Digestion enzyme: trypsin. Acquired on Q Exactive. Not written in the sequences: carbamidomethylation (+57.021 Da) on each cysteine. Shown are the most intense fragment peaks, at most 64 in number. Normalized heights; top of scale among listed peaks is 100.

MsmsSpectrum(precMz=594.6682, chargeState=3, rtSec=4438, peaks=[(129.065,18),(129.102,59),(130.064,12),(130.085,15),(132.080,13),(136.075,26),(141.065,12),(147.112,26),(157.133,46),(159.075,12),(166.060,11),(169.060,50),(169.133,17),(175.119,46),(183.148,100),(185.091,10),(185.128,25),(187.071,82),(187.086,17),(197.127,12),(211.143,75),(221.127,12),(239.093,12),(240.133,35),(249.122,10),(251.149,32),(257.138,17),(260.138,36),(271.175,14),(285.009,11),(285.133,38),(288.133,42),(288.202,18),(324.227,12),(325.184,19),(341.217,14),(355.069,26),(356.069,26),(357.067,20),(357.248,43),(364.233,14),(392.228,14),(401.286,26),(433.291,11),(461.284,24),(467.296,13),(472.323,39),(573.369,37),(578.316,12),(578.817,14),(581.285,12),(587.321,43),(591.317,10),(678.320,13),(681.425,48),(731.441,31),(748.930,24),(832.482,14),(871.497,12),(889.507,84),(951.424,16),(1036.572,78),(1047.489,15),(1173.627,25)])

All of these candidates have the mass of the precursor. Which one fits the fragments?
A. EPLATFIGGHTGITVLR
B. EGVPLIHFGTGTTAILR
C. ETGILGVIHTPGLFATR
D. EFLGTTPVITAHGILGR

B
The number of matched b and y ions is 2 for A, 13 for B, 1 for C and 1 for D.

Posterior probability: 0.99
Assigned peaks: 159.075 = a2, 169.060 = b2-H2O, 175.119 = y1, 187.071 = b2, 271.175 = y2-NH3, 288.202 = y2, 324.227 = internal PLI, 364.233 = internal LIH, 401.286 = y3, 461.284 = internal PLIH, 472.323 = y4, 573.369 = y5, 578.316 = y11-H2O++, 578.817 = y11-H2O++ isotope, 587.321 = y11++, 731.441 = y7, 748.930 = y14++, 832.482 = y8, 871.497 = y9-H2O, 889.507 = y9, 1036.572 = y10, 1173.627 = y11